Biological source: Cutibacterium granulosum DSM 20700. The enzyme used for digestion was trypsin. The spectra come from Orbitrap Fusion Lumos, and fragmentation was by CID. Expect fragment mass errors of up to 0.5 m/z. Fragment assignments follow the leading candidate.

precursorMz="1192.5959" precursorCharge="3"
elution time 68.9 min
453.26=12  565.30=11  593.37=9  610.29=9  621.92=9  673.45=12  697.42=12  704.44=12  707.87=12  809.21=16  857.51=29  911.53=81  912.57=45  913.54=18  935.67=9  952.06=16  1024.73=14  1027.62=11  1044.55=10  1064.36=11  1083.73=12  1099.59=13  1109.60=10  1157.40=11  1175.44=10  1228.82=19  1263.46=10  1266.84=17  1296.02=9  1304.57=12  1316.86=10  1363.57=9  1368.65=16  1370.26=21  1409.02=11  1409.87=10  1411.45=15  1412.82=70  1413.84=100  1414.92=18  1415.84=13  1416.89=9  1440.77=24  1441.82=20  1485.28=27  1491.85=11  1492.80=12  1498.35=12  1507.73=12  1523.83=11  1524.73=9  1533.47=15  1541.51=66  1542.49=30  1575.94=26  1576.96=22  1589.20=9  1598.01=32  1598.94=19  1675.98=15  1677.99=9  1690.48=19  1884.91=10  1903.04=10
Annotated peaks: [(911.53, "y8"), (1024.73, "y9 +L"), (1228.82, "y11 +GF"), (1412.82, "y13 +PS"), (1575.94, "y14 +Y"), (1157.40, "y21++"), (1368.65, "y25++"), (610.29, "b6"), (697.42, "b7 +S"), (1491.85, "b15"), (593.37, "b6-NH3"), (1099.59, "b12-NH3"), (1027.62, "b11-H2O or y29+++"), (912.57, "y8 13C"), (1492.80, "b15 13C"), (1576.96, "y14 13C")]
Proposed peptide: TPLAINSGSGFAFIDHTGDVYPSGFLPIHC(cam)GSIK
How sure: probable, 90%
Molecular formula: C163H243N41O48S
Calculated monoisotopic mass: 3574.7555 Da
Share of listed intensity explained: 31%
Backbone bonds with an ion: 10 of 33
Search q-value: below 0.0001
Observed mass: 3574.766 Da
Stretches of unproven order: T1-N6, G8-S9, G10-F13, I14-D15, H16-V20, P22-S23, G24-F25, P27-K34